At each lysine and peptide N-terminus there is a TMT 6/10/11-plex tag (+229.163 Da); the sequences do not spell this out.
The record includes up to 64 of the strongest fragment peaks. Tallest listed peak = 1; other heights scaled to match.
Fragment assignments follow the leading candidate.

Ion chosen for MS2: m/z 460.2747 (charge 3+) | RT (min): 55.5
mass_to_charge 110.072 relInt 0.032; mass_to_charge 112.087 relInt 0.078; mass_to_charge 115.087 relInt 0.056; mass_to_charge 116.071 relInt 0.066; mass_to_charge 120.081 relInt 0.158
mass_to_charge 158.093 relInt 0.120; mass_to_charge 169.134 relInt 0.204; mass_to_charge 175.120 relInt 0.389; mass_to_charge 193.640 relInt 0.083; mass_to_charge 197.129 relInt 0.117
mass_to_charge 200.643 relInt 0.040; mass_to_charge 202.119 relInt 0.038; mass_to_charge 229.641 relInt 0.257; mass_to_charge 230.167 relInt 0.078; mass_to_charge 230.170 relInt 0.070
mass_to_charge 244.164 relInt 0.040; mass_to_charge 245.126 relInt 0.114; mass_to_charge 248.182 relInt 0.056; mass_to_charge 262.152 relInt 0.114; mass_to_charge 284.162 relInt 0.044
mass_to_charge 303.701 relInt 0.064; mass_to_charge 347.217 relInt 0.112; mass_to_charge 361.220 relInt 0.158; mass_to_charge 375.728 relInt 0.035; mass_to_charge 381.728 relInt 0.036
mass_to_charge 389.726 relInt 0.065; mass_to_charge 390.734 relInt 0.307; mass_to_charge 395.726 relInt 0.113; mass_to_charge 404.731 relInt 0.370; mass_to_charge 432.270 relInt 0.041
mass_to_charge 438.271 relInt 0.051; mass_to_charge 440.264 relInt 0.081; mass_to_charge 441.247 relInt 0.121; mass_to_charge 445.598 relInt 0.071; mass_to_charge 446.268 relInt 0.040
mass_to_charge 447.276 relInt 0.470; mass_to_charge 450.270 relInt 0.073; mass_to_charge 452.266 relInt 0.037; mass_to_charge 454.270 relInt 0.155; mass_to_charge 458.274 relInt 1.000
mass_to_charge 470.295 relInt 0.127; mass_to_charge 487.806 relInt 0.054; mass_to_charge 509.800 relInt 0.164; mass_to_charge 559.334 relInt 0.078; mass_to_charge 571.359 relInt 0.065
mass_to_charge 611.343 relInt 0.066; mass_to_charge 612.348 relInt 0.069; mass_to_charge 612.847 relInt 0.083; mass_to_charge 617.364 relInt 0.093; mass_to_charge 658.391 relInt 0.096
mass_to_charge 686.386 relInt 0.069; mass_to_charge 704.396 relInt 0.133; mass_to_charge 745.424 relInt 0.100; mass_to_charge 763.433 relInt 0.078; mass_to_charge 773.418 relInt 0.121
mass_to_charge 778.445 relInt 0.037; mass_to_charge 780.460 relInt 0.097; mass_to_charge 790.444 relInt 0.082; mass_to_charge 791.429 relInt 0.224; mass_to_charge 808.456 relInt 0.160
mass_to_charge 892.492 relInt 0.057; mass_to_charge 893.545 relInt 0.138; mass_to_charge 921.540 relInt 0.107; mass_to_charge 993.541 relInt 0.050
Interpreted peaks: 175.120 is y1+, 262.152 is y2+, 361.220 is y3+, 458.274 is y4+, 229.641 is y4++, 571.359 is y5+, 658.391 is y6+, 745.424 is y7+, 892.492 is y8+, 993.541 is y9+, 193.640 is b1++, 244.164 is b2++, 808.456 is b5+, 404.731 is b5++, 921.540 is b6+, 509.800 is b7++, 559.334 is b8++, 158.093 is y1-NH3+, 245.126 is y2-NH3+, 440.264 is y4-H2O+, 441.247 is y4-NH3+, 470.295 is b2-NH3+, 617.364 is b3-NH3+, 704.396 is b4-NH3+, 790.444 is b5-H2O+, 791.429 is b5-NH3+, 395.726 is b5-H2O++, 452.266 is b6-H2O++, 780.460 is a5+, 893.545 is a6+, 454.270 is precursor-H2O+++, 169.134 is int. PV-CO, 197.129 is int. PV, 284.162 is int. PVS, 112.087 is immonium R-NH3, 120.081 is immonium F, 230.170 is cleaved tag
ID: RTFSSIPVSR
ID confidence: 99%
Runners-up: nothing close
Formula: C58[13C]4H104N17[15N]O17; Precursor mass error: +6.6 ppm; Matched intensity: 71%; Bonds covered: 9 of 9; Organism: Homo sapiens

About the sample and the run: The sample was taken from Homo sapiens. Conditions of this sample: strain: SK-MEL-28; material: melanoma cells. Protein digestion was performed with trypsin. Acquisition details: instrument Orbitrap Exploris 480, fragmentation HCD.